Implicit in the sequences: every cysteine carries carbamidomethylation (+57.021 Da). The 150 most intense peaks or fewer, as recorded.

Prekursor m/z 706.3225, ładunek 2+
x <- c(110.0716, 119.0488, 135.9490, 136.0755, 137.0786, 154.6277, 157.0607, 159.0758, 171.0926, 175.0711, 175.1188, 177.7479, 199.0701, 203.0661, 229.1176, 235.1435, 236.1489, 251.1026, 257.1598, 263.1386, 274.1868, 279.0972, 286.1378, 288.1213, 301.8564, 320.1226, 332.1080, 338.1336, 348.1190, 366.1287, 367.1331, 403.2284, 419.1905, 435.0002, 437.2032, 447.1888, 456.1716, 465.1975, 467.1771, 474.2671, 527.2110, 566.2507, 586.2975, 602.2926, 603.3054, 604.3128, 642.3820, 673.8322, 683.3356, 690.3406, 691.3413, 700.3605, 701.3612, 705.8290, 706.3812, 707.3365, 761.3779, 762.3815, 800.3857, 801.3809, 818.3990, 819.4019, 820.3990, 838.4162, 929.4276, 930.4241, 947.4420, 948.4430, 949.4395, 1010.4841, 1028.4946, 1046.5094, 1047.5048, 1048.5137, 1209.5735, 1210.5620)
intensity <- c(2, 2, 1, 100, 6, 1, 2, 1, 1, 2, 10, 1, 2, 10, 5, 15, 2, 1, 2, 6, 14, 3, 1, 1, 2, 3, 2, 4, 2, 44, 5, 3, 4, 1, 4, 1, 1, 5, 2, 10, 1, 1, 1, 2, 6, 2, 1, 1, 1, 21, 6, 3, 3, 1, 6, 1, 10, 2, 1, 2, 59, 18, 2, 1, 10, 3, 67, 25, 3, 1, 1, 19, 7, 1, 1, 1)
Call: SDYVEGASEAEVR (almost certain)
Elemental formula: C58H90N16O25
Intensity explained: 90%
Bond coverage: 11 of 12
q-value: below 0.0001
Measured neutral mass: 1410.630 Da
Labelled peaks: 175.12 y1, 274.19 y2, 403.23 y3, 474.27 y4, 603.31 y5, 690.34 y6, 761.38 y7, 818.40 y8, 947.44 y9, 1046.51 y10, 1209.57 y11, 203.07 b2, 366.13 b3, 465.20 b4, 257.16 y2-17, 800.39 y8-18, 929.43 y9-18, 1028.49 y10-18, 348.12 b3-18, 447.19 b4-18, 175.07 a2, 338.13 a3, 437.20 a4, 159.08 AS internal, 229.12 VE internal, 235.14 YV-28 internal, 251.10 DY-28 internal, 263.14 YV internal, 279.10 DY internal, 286.14 VEG internal, 288.12 ASE internal, 136.08 immonium Y, 137.08 immonium Y 13C, 236.15 YV-28 internal 13C, 367.13 b3 13C, 604.31 y5 13C, 691.34 y6 13C, 762.38 y7 13C, 819.40 y8 13C, 820.40 y8 13C2, 930.42 y9-18 13C, 948.44 y9 13C, 949.44 y9 13C2, 1047.50 y10 13C, 1048.51 y10 13C2

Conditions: The protein sample was treated with trypsin for digestion. Instrument: Q Exactive (fragmentation by HCD).